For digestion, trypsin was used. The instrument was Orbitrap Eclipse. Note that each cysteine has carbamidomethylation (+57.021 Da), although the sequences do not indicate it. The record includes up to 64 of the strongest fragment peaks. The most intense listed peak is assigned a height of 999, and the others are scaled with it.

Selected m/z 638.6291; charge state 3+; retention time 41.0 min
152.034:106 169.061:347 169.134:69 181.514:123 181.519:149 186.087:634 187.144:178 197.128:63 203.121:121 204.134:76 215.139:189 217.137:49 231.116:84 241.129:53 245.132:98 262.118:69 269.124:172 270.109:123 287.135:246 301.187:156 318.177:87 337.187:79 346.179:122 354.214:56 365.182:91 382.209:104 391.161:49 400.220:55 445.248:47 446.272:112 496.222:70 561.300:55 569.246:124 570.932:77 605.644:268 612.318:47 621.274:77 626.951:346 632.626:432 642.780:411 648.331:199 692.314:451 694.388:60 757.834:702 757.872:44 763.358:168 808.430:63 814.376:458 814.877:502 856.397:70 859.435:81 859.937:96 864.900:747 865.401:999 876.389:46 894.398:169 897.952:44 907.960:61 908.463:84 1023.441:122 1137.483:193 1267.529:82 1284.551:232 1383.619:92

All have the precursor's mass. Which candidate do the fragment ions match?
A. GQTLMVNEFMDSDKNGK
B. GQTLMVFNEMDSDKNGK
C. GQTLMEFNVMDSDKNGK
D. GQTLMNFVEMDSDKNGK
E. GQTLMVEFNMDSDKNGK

B.

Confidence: 0.99
Matched peaks: 204.13 = y2; 318.18 = y3; 446.27 = y4; 561.30 = y5; 648.33 = y6; 763.36 = y7; 894.40 = y8; 1023.44 = y9; 1137.48 = y10; 569.25 = y10^2+; 1284.55 = y11; 642.78 = y11^2+; 1383.62 = y12; 692.31 = y12^2+; 757.83 = y13^2+; 814.38 = y14^2+; 864.90 = y15^2+; 186.09 = b2; 287.14 = b3; 400.22 = b4; 876.39 = y8-H2O; 1267.53 = y11-NH3; 169.06 = b2-NH3; 269.12 = b3-H2O; 270.11 = b3-NH3; 382.21 = b4-H2O; 612.32 = b6-H2O; 632.63 = precursor-H2O^3+; 187.14 = int TL-CO; 197.13 = int TL-H2O; 203.12 = int MV-CO; 215.14 = int TL; 217.14 = int LM-CO; 231.12 = int MV; 245.13 = int LM; 262.12 = int FN; 346.18 = int TLM; 391.16 = int FNE; 445.25 = int TLMV; 814.88 = y14^2+ isotope; 865.40 = y15^2+ isotope